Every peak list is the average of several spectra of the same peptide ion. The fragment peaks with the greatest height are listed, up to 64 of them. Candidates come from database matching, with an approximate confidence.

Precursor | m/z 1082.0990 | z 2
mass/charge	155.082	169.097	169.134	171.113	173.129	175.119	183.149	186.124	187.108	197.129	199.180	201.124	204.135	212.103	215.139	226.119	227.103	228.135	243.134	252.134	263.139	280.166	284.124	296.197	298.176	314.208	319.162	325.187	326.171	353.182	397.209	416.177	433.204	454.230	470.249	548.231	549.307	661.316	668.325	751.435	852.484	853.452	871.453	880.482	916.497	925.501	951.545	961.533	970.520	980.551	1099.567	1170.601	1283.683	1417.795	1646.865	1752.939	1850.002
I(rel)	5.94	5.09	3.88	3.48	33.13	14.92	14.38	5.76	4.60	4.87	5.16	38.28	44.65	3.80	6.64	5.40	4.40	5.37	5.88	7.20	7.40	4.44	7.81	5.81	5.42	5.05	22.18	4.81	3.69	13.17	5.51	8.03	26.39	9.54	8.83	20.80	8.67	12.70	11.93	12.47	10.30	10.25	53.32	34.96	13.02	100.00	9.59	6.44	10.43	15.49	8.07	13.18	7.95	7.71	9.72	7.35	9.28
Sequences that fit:
- SIIPPGTTLLAEVPLLDNN[Deamidated]GK (0.99)
PTMs: deamidation on N19 | Theoretical neutral mass: 2162.1835 Da | Bonds covered: 13 of 20 | Organism: Escherichia coli
Ions assigned:
y18++: 925.501
y8+: 871.453
y2+: 204.135
b2+: 201.124
a2+: 173.129
y4+: 433.204
y3+: 319.162
y5+: 548.231
y11+: 1170.601
int. PPGT: 353.182
y18-H2O++: 916.497
y6+: 661.316
int. PLLDNN[Deamidated]: 668.325
y9+: 970.520
int. PPGTT: 454.230
y18+: 1850.002
y10+: 1099.567
y4-NH3+: 416.177
y12+: 1283.683
y17+: 1752.939
int. PPG: 252.134
int. TL: 215.139
int. PG: 155.082
b3-H2O+: 296.197
y2-H2O+: 186.124
int. AEVP: 397.209
b3+: 314.208
int. VP: 197.129
y2-NH3+: 187.108
int. VP-CO: 169.134
int. EVP: 326.171

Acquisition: The sample was taken from Escherichia coli. Ion dissociation was performed by HCD.